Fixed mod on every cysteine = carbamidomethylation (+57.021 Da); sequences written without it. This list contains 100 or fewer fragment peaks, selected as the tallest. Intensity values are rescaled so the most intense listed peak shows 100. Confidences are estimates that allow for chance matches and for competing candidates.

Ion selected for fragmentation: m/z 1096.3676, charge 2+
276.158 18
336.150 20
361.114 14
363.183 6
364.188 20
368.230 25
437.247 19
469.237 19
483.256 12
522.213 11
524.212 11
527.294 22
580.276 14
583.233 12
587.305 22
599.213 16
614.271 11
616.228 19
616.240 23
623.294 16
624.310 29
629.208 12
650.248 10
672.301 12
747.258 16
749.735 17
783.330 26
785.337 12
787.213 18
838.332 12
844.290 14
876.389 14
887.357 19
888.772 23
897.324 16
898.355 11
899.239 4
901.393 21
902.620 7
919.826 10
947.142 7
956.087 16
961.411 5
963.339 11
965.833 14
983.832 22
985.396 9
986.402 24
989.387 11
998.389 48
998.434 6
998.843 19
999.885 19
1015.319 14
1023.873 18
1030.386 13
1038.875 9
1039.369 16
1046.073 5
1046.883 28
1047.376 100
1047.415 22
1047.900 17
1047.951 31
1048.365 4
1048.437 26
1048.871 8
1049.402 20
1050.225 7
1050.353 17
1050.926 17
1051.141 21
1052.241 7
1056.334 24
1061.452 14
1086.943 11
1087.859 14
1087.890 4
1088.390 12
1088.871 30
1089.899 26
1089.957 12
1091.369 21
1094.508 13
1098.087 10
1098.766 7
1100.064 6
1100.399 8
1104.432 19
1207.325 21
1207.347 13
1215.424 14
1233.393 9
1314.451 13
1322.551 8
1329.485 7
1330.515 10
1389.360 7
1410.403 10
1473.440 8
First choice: KGS(+79.97)LDS(+79.97)DNDDSDCPYSEK
Assignment confidence: 99%
Theoretical neutral mass: 2190.7338 Da; Precursor mass error: -6.0 ppm; Protein match: Electrogenic sodium bicarbonate cotransporter 1 (SLC4A4, Q9Y6R1); Species: Homo sapiens; Observed mass: 2190.721 Da
Matched peaks:
y2: 276.158
y3: 363.183
b4-H3PO4: 368.230
b5-H3PO4: 483.256
y10-H2O(2+): 599.213
y5: 623.294
b6-H3PO4: 650.248
y6: 783.330
y7: 898.355
y8: 985.396
parent-H3PO4(2+): 1047.376
parent-NH3(2+): 1087.859
y9: 1100.399
b10: 1207.347
y10: 1215.424
y11: 1329.485

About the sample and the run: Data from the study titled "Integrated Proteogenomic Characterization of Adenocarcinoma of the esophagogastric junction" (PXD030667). Sampled organism(s): Homo sapiens. Proteins were subjected to digestion with trypsin. What were the spectra measured on? autoflex.